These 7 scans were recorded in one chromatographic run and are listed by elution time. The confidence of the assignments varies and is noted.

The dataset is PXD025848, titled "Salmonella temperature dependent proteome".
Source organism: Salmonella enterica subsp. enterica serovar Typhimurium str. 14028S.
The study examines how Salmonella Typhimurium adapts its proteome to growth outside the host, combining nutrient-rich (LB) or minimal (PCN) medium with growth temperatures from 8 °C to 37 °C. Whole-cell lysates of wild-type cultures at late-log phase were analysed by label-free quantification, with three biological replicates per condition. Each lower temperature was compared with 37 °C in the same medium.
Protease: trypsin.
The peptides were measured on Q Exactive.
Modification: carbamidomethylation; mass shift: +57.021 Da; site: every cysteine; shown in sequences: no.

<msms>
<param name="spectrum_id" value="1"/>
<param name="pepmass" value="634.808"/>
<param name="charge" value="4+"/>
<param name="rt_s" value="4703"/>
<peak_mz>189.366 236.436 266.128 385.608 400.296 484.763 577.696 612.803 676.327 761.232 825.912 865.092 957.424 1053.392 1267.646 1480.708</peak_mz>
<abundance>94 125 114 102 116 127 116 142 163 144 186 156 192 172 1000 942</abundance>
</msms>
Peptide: DGTIHQFSAVEQDDQRSAYQLK (60%)
Interpreted peaks: 676.327 y11++ | 1480.708 y12+ | 825.912 y14++ | 957.424 b9+

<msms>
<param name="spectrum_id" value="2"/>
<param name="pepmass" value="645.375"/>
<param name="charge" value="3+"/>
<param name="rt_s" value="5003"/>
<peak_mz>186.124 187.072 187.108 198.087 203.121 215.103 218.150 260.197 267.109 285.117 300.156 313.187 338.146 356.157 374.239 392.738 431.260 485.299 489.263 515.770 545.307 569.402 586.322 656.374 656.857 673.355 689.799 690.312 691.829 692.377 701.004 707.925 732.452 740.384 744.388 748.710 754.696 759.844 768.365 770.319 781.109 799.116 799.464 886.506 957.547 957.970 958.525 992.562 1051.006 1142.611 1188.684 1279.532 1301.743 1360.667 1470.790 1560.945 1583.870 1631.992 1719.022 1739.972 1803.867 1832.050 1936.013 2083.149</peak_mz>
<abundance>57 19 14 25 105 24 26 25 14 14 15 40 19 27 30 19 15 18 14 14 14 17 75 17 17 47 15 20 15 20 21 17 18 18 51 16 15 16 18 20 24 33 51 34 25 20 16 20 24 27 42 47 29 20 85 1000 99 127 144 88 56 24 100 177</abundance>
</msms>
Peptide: GSASAPVVRVPTNEPVIIK (90%)
Stretches of unproven order: G1-A3, V7-E14, P15-I17, I18-K19
Interpreted peaks: 260.197 y2+ | 569.402 y5+ | 732.452 y13++ | 1560.945 y14+ | 1631.992 y15+ | 1719.022 y16+ | 198.087 b3-H2O+ | 285.117 b4-H2O+ | 356.157 b5-H2O+
Likely co-fragmented peptide: GKPSKPFVGVLSAGINAASPNKELAK (4+), giving 186.124 b2+ | 218.150 y2+ | 799.464 y7+ | 886.506 y8+ | 1142.611 y11+ | 1470.790 y15+ | 1583.870 y16+ | 1739.972 y18+ | 2083.149 y21+

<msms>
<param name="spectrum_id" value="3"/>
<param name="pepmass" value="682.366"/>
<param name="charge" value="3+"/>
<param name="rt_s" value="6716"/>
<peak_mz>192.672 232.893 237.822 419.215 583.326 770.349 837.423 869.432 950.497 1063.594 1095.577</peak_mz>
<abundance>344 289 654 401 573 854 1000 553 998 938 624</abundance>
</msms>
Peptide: [-17.0265]-QRVLNNEIILVTCGSAFK (90%)
Stretches of unproven order: Q1-E7, T12-K18
Interpreted peaks: 770.349 y7+ | 869.432 y8+ | 1095.577 y10+ | 837.423 b7+ | 419.215 b7++ | 950.497 b8+ | 1063.594 b9+

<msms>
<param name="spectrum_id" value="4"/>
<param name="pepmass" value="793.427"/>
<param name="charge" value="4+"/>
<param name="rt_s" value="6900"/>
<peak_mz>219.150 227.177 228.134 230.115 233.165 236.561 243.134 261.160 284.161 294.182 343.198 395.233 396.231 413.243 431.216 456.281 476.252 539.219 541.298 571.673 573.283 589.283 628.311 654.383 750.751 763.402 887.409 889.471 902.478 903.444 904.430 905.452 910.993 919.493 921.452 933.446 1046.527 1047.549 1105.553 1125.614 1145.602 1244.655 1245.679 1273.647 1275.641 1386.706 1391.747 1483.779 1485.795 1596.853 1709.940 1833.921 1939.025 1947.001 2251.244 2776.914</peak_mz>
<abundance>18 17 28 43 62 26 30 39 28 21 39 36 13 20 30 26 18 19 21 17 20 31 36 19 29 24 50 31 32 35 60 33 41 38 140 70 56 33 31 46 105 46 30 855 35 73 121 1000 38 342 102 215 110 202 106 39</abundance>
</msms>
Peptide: FINTMSQVPTITQLLPLPASEDDDLKRK (90%)
Stretches of unproven order: F1-I2, N3-T4, M5-V8, P9-I11, P18-A19, S20-E21, D22-K28
Interpreted peaks: 889.471 y7+ | 1105.553 y9+ | 1273.647 y11+ | 1386.706 y12+ | 1483.779 y13+ | 1596.853 y14+ | 1709.940 y15+ | 919.493 y16++ | 1939.025 y17+ | 1125.614 y20++ | 750.751 y20+++ | 261.160 b2+ | 476.252 b4+ | 921.452 b8+ | 628.311 y11-H2O++ | 910.993 y16-NH3++ | 589.283 b5-H2O+ | 903.444 b8-H2O+ | 904.430 b8-NH3+ | 233.165 a2+ | 227.177 int(LL) | 228.134 int(IN) | 230.115 int(TQ) | 343.198 int(ITQ) | 456.281 int(ITQL) | 541.298 int(PTITQ) | 654.383 int(PTITQL)

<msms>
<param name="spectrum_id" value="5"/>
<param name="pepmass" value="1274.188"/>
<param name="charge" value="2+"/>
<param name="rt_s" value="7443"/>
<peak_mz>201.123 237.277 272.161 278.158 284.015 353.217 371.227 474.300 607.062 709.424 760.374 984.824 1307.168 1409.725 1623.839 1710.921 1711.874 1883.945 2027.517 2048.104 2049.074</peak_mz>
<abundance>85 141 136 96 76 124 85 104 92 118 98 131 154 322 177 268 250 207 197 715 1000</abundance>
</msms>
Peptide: GITVQPIQSTISEETFQTLLVSR (90%)
Stretches of unproven order: G1-T3, P6-I7, Q8-S9, T10-I11, S12-L19, L20-R23
Interpreted peaks: 474.300 y4+ | 1409.725 y12+ | 1623.839 y14+ | 2049.074 y18+ | 272.161 b3+ | 371.227 b4+ | 709.424 b7+ | 353.217 b4-H2O+ | 201.123 int(TV)

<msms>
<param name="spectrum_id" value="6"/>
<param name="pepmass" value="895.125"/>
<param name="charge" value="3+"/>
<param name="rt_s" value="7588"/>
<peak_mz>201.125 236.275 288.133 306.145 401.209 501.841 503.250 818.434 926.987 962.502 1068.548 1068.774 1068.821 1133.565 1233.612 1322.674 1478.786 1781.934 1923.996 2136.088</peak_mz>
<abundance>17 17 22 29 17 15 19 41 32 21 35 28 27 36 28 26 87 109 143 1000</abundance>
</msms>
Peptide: AFSLEPDAAFGVPSPDLIQYFSRR (90%)
Stretches of unproven order: A1-S3, L4-E5, P6-D7, F10-V12, P13-R24
Interpreted peaks: 1478.786 y12+ | 1781.934 y15+ | 926.987 y16++ | 1923.996 y17+ | 962.502 y17++ | 2136.088 y19+ | 1068.548 y19++ | 306.145 b3+ | 288.133 b3-H2O+ | 201.125 int(SL)

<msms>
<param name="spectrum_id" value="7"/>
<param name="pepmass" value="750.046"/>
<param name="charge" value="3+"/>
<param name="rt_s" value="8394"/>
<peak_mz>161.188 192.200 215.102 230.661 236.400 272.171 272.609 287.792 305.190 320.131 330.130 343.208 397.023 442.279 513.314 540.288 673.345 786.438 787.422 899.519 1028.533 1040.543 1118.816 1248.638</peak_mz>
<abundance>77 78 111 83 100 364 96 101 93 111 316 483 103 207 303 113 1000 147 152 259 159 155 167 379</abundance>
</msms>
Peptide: VDDVASAAGTLGYELLCAVAPR (90%)
Stretches of unproven order: V1-D2, V4-L11, G12-E14, P21-R22
Interpreted peaks: 272.171 y2+ | 343.208 y3+ | 442.279 y4+ | 513.314 y5+ | 673.345 y6+ | 786.438 y7+ | 899.519 y8+ | 1248.638 y11+ | 215.102 b2+ | 330.130 b3+